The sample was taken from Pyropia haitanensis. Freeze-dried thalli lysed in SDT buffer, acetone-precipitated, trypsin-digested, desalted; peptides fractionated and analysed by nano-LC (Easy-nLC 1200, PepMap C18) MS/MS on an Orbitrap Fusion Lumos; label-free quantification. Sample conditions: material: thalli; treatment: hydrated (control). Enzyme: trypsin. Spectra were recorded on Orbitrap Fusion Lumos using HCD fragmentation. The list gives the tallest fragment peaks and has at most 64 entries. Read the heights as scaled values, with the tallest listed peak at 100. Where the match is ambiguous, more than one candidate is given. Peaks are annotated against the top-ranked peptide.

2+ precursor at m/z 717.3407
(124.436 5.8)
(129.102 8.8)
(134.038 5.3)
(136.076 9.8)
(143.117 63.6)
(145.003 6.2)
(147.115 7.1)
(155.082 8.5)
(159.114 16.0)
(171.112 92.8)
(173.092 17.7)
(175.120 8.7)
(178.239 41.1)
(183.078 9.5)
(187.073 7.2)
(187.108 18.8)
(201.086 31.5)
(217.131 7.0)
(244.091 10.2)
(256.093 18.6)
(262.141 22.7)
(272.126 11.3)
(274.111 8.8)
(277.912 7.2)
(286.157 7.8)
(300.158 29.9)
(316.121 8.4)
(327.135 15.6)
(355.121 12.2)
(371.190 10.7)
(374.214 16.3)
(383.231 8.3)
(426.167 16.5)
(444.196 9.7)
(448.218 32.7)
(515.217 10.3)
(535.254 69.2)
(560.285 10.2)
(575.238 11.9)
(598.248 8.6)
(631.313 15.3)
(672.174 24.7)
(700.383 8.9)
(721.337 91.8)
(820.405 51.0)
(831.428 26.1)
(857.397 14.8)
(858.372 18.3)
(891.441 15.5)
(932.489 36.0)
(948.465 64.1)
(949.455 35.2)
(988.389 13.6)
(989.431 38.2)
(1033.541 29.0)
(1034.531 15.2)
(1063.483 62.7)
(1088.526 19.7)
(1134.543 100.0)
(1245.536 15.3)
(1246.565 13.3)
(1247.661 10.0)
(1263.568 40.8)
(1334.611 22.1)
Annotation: 129.102: y1-H2O; 143.117: a2; 147.115: y1; 171.112: b2; 173.092: int. AE-CO; 183.078: int. AE-H2O; 187.073: int. AD; 201.086: int. AE; 262.141: y2; 272.126: int. AEA; 286.157: int. VW; 300.158: b3; 371.190: b4; 448.218: y3; 535.254: y4; 721.337: y5; 820.405: y6; 891.441: y7; 948.465: y8; 1063.483: y9; 1134.543: y10; 1246.565: y11-NH3; 1263.568: y11; 1334.611: y12
Proposed sequence: VAEADGAVWSWDK
Confidence: secure, 99%
Modifications: none; Mass error: +3.2 ppm; Share of listed intensity explained: 59%; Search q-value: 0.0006; Protein: Uncharacterized protein (I4F81_000395, A0ACC3BJ52); Protein positions: 118-130; Observed mass: 1432.667 Da; Order not fixed by the main ion series: none
Probable second peptide in the scan: SVITTTISAADAAGR, charge 2, m/z 717.39; its peaks: 175.120: y1; 187.108: b2; 374.214: y4; 560.285: y6; 932.489: y10; 1247.661: y13